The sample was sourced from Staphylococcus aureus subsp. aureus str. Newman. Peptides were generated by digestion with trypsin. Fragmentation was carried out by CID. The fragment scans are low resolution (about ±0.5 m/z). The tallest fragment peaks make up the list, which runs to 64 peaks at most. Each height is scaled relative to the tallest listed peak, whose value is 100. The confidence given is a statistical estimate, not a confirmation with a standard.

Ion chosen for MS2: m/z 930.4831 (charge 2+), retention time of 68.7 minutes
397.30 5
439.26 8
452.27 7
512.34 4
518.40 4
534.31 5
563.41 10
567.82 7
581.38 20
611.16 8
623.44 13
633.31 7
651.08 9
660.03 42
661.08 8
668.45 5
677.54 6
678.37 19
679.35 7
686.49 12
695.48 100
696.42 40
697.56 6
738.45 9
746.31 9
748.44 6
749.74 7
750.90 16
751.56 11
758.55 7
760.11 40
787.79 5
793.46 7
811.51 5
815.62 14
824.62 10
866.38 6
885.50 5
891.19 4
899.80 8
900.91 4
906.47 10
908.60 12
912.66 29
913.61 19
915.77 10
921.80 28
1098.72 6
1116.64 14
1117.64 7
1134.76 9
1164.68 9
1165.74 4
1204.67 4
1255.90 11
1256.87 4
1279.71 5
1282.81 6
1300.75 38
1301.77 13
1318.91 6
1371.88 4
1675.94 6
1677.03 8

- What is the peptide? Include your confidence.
  LVEEAPSPILDDETR(+10.01)R(+10.01), high

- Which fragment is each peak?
  695.48	y12²⁺
660.03	y11²⁺
760.11	y13²⁺
1300.75	y11-H2O
921.80	precursor-H2O²⁺
581.38	y4
678.37	y5-H2O
750.90	y13-H2O²⁺
815.62	y14-H2O²⁺
1116.64	y9-H2O
1301.77	y11-H2O 13C
686.49	y12-H2O²⁺
908.60	a9
563.41	y4-H2O
906.47	y7-H2O
824.62	y14²⁺
1134.76	y9
651.08	y11-H2O²⁺
1164.68	b11
452.27	y3
567.82	y9²⁺
793.46	y6-H2O
1318.91	y11
1675.94	b15
1279.71	b12
811.51	y6
1371.88	y12-H2O
1204.67	y10-NH3
1165.74	b11 13C

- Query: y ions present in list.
  y3, y4, y6, y9, y11, y12, y13 and y14.

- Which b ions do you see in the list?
  b11, b12 and b15.